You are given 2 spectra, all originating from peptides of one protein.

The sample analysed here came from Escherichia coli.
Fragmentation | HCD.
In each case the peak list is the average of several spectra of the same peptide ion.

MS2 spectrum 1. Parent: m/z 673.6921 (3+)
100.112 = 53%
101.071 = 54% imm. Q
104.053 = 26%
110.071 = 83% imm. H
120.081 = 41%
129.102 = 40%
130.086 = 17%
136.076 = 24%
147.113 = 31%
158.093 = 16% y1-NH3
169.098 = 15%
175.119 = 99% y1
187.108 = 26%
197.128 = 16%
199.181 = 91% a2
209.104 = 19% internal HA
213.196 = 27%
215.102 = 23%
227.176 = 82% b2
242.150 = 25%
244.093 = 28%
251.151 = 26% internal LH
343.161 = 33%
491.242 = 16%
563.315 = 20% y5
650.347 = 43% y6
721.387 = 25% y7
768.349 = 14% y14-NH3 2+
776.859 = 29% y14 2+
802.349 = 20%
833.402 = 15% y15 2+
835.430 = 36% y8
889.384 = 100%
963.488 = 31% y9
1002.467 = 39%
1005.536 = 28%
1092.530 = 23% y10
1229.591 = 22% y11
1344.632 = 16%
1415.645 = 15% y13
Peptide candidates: {"ILI[Methyl]LHADHEQNASTSTVR": "99%"}

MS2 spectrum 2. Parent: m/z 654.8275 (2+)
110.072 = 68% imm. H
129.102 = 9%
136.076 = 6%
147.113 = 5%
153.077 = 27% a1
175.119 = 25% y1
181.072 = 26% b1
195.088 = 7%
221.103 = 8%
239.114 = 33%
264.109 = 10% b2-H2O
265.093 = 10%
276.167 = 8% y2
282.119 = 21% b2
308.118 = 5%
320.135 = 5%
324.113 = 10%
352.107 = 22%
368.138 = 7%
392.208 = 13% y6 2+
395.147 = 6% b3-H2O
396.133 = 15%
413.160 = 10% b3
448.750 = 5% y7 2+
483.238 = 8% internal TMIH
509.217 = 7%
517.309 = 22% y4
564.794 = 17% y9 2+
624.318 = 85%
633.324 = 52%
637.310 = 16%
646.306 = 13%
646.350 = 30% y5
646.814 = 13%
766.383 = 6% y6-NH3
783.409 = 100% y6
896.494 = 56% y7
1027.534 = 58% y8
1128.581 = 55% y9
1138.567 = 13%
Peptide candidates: {"[Carbamyl]-HTMIHEQITR": "99%"}

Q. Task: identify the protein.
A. Citrate synthase (gltA, P0ABH7).

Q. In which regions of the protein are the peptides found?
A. HTMIHEQITR (111-120), ILILHADHEQNASTSTVR (223-240).

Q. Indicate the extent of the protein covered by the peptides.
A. Covered: 28 of 427 residues = 7%.